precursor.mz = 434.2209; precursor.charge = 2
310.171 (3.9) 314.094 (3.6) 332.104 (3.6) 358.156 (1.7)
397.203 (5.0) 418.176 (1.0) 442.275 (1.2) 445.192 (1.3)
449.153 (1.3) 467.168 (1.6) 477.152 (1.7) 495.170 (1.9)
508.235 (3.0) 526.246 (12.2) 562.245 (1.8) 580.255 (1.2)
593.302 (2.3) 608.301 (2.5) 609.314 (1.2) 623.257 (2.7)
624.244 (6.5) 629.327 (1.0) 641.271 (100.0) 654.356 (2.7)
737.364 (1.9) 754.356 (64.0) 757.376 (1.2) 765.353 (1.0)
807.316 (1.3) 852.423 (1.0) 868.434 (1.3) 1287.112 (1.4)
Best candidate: LIDESYK
How sure: 99%
Modified residues: none
Error: -13.0 ppm
Bonds covered: 5 of 6
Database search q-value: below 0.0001
From protein: Alpha-1,4 glucan phosphorylase (PDIGIT_LOCUS213, A0A9W4XCY4)
Location: 838-844
Stretches of unproven order: Y6-K7
Peak labels: y(2) +YK (310.171), y(3) +S (397.203), y(4) +E (526.246), y(5) +D (641.271), y(6) +I (754.356), y(4)-H2O (508.235), y(5)-H2O (623.257), y(5)-NH3 (624.244), internal-DES-H2O (314.094), internal-DES (332.104), internal-IDE (358.156), internal-DESY (495.170)

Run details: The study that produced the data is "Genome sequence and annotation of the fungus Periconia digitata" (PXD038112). Biological source: Periconia digitata. Conditions of this sample: strain: Y3 (CNCM I-4278); material: mycelium. Protease used: trypsin. Note that the instrument was timsTOF Pro.